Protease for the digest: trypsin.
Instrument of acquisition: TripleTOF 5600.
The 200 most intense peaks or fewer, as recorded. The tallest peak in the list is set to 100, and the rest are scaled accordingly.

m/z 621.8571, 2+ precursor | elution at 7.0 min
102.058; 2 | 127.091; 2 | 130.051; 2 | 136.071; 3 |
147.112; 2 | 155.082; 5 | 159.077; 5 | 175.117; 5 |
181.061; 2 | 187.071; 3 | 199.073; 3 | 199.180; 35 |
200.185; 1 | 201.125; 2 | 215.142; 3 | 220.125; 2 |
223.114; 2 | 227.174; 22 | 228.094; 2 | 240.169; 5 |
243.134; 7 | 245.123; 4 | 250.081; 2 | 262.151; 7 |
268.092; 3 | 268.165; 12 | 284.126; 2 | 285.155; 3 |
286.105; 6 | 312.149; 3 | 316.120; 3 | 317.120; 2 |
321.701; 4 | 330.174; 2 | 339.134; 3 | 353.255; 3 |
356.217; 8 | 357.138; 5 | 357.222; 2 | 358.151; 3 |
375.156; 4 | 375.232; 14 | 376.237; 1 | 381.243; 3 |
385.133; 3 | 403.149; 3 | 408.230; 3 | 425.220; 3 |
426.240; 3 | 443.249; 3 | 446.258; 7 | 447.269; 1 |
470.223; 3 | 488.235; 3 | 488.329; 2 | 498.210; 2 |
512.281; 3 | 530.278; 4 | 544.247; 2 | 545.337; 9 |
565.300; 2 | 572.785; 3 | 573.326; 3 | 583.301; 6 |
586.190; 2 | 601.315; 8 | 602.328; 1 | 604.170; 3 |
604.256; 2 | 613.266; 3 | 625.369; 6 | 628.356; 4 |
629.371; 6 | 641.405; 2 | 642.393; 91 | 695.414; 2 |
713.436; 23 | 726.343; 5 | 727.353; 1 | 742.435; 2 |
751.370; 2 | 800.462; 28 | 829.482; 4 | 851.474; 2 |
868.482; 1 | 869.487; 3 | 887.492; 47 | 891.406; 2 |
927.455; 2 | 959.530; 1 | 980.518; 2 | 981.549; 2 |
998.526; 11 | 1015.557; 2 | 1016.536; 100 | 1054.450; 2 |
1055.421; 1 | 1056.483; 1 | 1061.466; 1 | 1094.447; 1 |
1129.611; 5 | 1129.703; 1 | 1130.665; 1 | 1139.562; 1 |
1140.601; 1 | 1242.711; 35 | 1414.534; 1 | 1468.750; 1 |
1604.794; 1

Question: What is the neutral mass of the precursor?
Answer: In daltons, 1241.700, from (m/z − 1.00728) × 2.

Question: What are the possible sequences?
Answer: LIESSAPGIISR (very high)

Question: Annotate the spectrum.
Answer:
int. PG	155.082
int. SA	159.077
y1	175.117
a2	199.180
a2 13C	200.185
b2	227.174
int. IE	243.134
y2-NH3	245.123
y2	262.151
int. PGI	268.165
y6++	321.701
b3	356.217
y3-H2O	357.222
y3	375.232
y3 13C	376.237
b4	443.249
y4	488.329
b5-H2O	512.281
b5	530.278
y5	545.337
a6	573.326
b6-H2O	583.301
b6	601.315
y6-NH3	625.369
y6	642.393
y7-H2O	695.414
y7	713.436
y8	800.462
b9	868.482
y9-H2O	869.487
y9	887.492
b10	981.549
y10-H2O	998.526
y10	1016.536
y11	1129.611